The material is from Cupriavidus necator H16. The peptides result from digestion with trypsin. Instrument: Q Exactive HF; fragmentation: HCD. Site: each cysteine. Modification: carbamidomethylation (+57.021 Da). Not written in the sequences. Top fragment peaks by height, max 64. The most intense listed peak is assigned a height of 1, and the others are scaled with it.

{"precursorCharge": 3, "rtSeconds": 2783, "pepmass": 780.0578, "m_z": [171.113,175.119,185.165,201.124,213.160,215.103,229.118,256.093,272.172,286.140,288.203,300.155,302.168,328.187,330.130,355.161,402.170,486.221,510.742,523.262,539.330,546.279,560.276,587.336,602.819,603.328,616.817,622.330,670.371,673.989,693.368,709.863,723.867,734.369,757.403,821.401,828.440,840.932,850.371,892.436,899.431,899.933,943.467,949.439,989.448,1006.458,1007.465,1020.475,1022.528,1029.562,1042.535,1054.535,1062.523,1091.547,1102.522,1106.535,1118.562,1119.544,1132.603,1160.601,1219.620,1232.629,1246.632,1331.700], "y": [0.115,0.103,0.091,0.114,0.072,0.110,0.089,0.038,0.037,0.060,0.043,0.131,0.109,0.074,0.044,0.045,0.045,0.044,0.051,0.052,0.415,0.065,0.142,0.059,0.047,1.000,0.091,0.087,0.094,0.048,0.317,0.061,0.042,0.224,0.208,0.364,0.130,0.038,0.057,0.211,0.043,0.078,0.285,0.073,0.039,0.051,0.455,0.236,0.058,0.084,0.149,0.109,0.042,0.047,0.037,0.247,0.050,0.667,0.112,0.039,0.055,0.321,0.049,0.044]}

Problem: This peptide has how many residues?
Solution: Length: 22 residues.

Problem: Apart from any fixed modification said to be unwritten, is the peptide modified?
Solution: Yes, report deamidation on N9 and oxidation on M20.

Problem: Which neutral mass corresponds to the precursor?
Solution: 2337.152 Da, found by subtracting 1.00728 from the m/z and multiplying the difference by 3.

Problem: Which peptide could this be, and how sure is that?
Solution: GISNLHAPN[+0.9840]DVIVDASMPAM[+15.9949]IR
Estimated confidence: probable

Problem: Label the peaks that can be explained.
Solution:
m/z 175.119: y1
m/z 288.203: y2
m/z 603.328: y5
m/z 302.168: y5(2+)
m/z 734.369: y6
m/z 821.401: y7
m/z 892.436: y8
m/z 1007.465: y9
m/z 1106.535: y10
m/z 1219.620: y11
m/z 171.113: b2
m/z 622.330: b6
m/z 693.368: b7
m/z 1020.475: b10
m/z 510.742: b10(2+)
m/z 1119.544: b11
m/z 560.276: b11(2+)
m/z 1232.629: b12
m/z 616.817: b12(2+)
m/z 1331.700: b13
m/z 723.867: b14(2+)
m/z 539.330: y5-64
m/z 670.371: y6-64
m/z 757.403: y7-64
m/z 828.440: y8-64
m/z 989.448: y9-18
m/z 1042.535: y10-64
m/z 355.161: b4-17
m/z 1102.522: b11-17
m/z 943.467: b19-18(2+)
m/z 1091.547: a11
m/z 185.165: internal VI-28
m/z 201.124: internal IS
m/z 213.160: internal VI
m/z 215.103: internal DV
m/z 286.140: internal VDA
m/z 328.187: internal DVI
m/z 330.130: internal N[+0.9840]DV

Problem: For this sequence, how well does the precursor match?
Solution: m/z (calc) = 780.0558; error = +2.5 ppm.

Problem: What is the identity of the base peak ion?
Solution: m/z: 603.328 | Ion: y5 | Description: the last 5 residues (PAMIR), charge 1+

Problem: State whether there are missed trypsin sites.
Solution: The peptide contains none.

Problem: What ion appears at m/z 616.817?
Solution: You are looking at b12(2+) at m/z 616.817, which corresponds to the first 12 residues (GISNLHAPNDVI), charge 2+.